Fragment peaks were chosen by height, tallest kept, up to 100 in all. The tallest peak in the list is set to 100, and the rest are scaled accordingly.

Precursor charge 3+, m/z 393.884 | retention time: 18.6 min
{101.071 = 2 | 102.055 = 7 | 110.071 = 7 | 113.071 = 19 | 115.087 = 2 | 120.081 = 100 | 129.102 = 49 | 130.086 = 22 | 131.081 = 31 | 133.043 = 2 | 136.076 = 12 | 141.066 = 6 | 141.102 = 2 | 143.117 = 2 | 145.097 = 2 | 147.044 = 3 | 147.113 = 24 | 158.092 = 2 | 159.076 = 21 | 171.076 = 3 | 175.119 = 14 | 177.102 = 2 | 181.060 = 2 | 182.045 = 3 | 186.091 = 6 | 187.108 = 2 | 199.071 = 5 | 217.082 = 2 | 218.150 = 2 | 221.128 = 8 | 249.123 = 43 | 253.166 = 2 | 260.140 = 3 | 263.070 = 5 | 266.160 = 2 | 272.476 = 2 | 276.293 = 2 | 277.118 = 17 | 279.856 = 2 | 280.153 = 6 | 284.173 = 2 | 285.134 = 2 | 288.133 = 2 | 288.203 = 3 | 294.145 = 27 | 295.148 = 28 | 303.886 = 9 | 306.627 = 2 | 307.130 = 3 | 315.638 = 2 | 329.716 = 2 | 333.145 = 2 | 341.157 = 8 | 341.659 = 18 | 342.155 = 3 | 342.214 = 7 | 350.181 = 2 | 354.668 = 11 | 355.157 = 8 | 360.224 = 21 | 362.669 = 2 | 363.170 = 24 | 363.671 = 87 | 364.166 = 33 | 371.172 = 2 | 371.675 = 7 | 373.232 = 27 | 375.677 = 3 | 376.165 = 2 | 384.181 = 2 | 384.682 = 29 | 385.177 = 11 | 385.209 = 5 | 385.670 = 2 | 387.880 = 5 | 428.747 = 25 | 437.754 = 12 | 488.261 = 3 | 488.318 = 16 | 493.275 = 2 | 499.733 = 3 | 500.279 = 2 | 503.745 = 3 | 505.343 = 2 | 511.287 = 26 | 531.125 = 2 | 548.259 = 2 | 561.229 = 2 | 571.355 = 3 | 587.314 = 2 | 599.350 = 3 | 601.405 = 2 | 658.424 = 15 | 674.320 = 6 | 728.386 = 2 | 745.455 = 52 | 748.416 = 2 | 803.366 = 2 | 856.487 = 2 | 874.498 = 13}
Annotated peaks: {"immonium E": 102.055, "immonium F": 120.081, "y_1-H2O": 129.102, "y_1-NH3": 130.086, "a_2": 131.081, "b_2-H2O": 141.066, "y_1": 147.113, "b_2": 159.076, "int ES-H2O": 199.071, "int ES": 217.082, "int TF-CO": 221.128, "int TF": 249.123, "int FE": 277.118, "b_3-H2O": 288.133, "y_7^2": 329.716, "y_4-H2O": 342.214, "y_4": 360.224, "y_8^2": 373.232, "p-H2O^3": 387.880, "y_9-H2O^2": 428.747, "y_9^2": 437.754, "y_5": 488.318, "y_10^2": 511.287, "b_6-H2O": 561.229, "y_6": 601.405, "y_7": 658.424, "b_7-H2O": 674.320, "y_8": 745.455, "y_9-H2O": 856.487, "y_9": 874.498}
Best hit: GTFESGLKGGVK
ID confidence: confident
Mods: none | Calculated mass: 1178.6295 Da | Explained intensity: 54% | Bonds covered: 8 of 11 | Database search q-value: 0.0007 | Protein: Succinate--CoA ligase [ADP-forming] subunit beta, mitochondrial (SUCLA2, Q9P2R7) | Position in protein: 109-120 | Protein's organism: Homo sapiens | Neutral mass: 1178.630 Da | Order not shown by the fragments: G1-T2, G9-V11

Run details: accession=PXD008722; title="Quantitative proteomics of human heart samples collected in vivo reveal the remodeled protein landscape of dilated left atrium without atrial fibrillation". Sampled organism(s): Homo sapiens. Sample details: material: right atrium biopsy; clinical group: mitral valve regurgitation; fraction: 7. Cleavage enzyme: trypsin. Which instrument and fragmentation? Q Exactive and HCD.